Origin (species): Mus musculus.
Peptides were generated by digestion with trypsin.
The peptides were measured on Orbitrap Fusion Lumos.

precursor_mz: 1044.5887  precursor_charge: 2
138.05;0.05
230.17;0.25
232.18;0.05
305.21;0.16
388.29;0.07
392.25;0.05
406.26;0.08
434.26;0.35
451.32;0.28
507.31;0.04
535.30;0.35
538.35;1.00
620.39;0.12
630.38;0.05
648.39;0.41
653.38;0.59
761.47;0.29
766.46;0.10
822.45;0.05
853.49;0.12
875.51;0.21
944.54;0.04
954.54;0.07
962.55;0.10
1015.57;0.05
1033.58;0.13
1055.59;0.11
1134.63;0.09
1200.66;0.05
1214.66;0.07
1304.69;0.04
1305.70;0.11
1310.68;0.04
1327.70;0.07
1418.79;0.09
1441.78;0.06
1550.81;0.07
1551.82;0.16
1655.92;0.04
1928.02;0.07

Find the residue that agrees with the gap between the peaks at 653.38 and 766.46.
Taking the difference yields 113.08, in agreement with leucine or isoleucine (L/I), residue mass 113.08.

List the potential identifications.
[+304.2071]-ETLLNSATTSLN[+0.9840]SK[+304.2071]
Confidence: 0.99

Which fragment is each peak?
m/z 305.21: intact tag
m/z 406.26: a1+
m/z 434.26: b1+
m/z 451.32: y1+
m/z 507.31: a2+
m/z 535.30: b2+
m/z 538.35: y2+
m/z 620.39: a3+
m/z 630.38: b3-H2O+
m/z 648.39: b3+
m/z 653.38: y3+
m/z 761.47: b4+
m/z 766.46: y4+
m/z 853.49: y5+
m/z 875.51: b5+
m/z 944.54: b6-H2O+
m/z 954.54: y6+
m/z 962.55: b6+
m/z 1015.57: b7-H2O+
m/z 1033.58: b7+
m/z 1055.59: y7+
m/z 1134.63: b8+
m/z 1304.69: b10-H2O+
m/z 1310.68: y10-NH3+
m/z 1327.70: y10+
m/z 1550.81: b12+